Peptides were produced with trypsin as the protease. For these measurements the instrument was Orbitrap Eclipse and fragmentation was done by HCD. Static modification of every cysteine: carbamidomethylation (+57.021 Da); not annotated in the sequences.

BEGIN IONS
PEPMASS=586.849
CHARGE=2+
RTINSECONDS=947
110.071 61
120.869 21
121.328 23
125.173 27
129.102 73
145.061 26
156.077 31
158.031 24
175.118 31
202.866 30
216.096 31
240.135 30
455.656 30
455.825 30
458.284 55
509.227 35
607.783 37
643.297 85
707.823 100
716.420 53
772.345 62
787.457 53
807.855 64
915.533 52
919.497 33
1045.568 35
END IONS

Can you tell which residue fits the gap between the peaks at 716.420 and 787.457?
With a residue mass of 71.037, alanine (A) matches the gap of 71.037.

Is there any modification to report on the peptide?
No, none to report.

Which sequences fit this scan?
KEKAKIHYR - secure

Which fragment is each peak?
imm. H	110.071
y1	175.118
b2-H2O	240.135
y7 2+	458.284
y5	716.420
y6	787.457